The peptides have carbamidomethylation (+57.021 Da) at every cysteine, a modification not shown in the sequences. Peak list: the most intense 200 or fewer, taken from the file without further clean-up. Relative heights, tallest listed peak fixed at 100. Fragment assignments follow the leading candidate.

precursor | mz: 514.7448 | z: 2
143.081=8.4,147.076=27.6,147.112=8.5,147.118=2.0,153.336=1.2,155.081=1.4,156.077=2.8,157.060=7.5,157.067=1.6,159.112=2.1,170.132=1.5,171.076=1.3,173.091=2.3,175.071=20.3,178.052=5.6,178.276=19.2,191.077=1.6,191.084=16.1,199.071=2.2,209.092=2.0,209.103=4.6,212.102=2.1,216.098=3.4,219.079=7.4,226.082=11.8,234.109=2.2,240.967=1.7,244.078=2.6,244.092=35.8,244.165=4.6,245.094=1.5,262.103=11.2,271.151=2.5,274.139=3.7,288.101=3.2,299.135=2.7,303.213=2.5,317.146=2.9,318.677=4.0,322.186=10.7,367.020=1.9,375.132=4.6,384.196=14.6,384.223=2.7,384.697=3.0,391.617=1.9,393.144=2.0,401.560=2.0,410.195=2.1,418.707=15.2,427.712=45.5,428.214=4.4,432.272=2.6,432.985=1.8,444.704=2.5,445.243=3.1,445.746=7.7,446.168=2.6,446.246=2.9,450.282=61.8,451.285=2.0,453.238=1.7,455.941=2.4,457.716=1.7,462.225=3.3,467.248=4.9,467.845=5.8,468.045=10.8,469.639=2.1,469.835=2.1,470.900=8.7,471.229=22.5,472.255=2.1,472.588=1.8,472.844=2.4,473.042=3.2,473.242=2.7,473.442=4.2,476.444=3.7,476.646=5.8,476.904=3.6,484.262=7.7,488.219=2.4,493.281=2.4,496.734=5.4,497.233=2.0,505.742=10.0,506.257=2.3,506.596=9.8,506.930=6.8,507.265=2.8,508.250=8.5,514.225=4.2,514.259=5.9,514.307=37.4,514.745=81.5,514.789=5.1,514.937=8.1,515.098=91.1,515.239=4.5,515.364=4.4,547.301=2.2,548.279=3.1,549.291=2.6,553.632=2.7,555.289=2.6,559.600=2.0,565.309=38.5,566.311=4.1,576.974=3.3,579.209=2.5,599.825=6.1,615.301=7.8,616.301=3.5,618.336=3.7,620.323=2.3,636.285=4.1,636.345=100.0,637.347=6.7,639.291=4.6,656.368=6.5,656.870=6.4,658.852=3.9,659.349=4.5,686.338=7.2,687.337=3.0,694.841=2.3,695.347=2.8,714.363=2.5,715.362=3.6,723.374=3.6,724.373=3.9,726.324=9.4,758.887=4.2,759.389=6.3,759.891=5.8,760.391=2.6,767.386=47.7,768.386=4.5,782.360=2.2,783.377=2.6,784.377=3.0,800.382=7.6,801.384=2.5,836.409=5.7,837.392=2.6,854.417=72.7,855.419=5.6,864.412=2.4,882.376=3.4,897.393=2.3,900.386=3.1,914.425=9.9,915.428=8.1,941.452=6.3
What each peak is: [(147.076, "a2"), (147.112, "y1"), (157.060, "b2-H2O"), (175.071, "b2"), (191.084, "internal-SM-CO"), (219.079, "internal-SM"), (234.109, "a3"), (244.092, "b3-H2O"), (245.094, "b3-H2O+i"), (262.103, "b3"), (303.213, "y2"), (318.677, "y5²⁺"), (375.132, "b4-H2O"), (384.196, "y6²⁺"), (384.697, "y6²⁺+i"), (393.144, "b4"), (418.707, "y7-H2O²⁺"), (427.712, "y7²⁺"), (428.214, "y7²⁺+i"), (432.272, "y3-H2O"), (446.168, "b5-H2O"), (450.282, "y3"), (451.285, "y3+i"), (462.225, "y8-H2O²⁺"), (471.229, "y8²⁺"), (505.742, "precursor-H2O²⁺"), (514.745, "precursor²⁺"), (547.301, "y4-H2O"), (548.279, "y4-NH3"), (565.309, "y4"), (566.311, "y4+i"), (579.209, "b6"), (618.336, "y5-H2O"), (636.345, "y5"), (637.347, "y5+i"), (767.386, "y6"), (768.386, "y6+i"), (836.409, "y7-H2O"), (837.392, "y7-NH3"), (854.417, "y7"), (855.419, "y7+i"), (882.376, "b8"), (941.452, "y8")]
Peptide call: SSSMADFRK
Conf.: confident, 99%
Molecular formula: C42H69N13O15S
Calculated monoisotopic mass: 1027.4757 Da
Precursor mass error: -0.6 ppm
Species: Homo sapiens

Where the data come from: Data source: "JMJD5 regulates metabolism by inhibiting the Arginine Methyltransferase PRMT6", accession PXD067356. The study's record names Homo sapiens and Mus musculus. PAC digest on HILIC beads (KingFisher) with trypsin; nanoLC on 25 cm Aurora C18 column, 70 min gradient; Orbitrap Fusion Lumos, DIA mode (45 windows). Conditions of this sample: genotype: JMJD5 catalytically dead mutant. Protease used: trypsin. The spectra come from Orbitrap Fusion Lumos, and fragmentation was by HCD.